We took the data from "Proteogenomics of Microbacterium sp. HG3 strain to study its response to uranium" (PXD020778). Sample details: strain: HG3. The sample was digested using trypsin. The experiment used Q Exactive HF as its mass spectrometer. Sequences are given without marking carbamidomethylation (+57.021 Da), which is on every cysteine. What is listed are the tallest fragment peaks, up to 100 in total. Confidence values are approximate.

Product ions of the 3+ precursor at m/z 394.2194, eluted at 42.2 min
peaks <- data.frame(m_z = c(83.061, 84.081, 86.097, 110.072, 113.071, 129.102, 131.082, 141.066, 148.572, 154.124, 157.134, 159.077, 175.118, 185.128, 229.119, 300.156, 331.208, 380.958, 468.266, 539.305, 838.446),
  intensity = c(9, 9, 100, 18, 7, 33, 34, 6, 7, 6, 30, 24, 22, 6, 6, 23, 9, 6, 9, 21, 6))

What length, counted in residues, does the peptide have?
The peptide has 12 residues.

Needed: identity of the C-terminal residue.
Arginine (R)

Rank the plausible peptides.
ASALDAIAHGVR
Posterior probability: 99%
Other candidates: n/a

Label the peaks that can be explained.
imm. L/I at 86.097; imm. H at 110.072; a2+ at 131.082; b2-H2O+ at 141.066; AL-CO internal at 157.134; b2+ at 159.077; y1+ at 175.118; AL internal at 185.128; LD internal at 229.119; ALD internal at 300.156; y3+ at 331.208; y4+ at 468.266; y5+ at 539.305; y8+ at 838.446

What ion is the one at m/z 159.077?
The ion b2+ accounts for m/z 159.077: the first 2 residues (AS), charge 1+.

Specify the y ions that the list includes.
y1, y3, y4, y5 and y8.

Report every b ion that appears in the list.
b2.

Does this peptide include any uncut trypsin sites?
None present.